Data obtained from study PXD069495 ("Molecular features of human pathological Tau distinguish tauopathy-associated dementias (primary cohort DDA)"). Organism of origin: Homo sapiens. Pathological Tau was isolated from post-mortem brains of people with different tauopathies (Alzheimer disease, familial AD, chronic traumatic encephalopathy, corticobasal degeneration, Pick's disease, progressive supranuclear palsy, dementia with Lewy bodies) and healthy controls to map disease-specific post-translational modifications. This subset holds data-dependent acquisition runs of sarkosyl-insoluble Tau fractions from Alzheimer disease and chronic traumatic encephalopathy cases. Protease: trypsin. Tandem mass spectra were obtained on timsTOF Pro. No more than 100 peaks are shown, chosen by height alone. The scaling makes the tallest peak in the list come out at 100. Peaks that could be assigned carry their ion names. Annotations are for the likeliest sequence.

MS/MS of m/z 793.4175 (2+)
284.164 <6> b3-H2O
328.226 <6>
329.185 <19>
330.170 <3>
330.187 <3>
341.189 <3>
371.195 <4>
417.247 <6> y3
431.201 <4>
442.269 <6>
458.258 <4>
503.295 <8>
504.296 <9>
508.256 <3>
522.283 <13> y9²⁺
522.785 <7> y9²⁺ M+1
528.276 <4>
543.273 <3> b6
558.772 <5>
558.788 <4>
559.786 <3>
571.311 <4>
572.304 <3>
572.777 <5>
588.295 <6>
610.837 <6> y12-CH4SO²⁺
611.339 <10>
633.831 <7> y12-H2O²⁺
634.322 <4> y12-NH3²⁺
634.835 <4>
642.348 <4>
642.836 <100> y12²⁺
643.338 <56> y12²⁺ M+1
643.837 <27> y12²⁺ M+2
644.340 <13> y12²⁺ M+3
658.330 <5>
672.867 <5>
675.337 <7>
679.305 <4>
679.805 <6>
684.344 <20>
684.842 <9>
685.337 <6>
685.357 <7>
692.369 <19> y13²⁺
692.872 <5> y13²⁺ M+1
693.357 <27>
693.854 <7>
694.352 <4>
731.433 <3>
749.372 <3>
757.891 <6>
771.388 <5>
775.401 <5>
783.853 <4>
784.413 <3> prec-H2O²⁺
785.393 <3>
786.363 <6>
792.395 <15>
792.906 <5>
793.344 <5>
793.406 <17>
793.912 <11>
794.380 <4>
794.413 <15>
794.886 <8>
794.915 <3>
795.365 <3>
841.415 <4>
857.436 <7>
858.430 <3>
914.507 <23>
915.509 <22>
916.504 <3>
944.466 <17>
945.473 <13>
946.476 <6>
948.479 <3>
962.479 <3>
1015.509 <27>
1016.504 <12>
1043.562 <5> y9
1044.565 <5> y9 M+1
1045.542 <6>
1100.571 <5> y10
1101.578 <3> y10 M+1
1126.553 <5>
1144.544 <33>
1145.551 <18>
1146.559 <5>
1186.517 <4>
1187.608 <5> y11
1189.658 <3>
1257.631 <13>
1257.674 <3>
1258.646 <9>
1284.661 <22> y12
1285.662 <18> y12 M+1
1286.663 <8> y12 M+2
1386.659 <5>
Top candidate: TTVPSGPPM[Oxidation]TAILER
Est. probability: 0.99
PTMs: oxidation on M9 | Elemental formula: C68H116N18O23S | Monoisotopic mass: 1584.8181 Da | Precursor error: +1.5 ppm | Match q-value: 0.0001 | Protein match: Myotubularin-related protein 5 (SBF1, O95248) | Residues: 538-552 | Observed mass: 1584.820 Da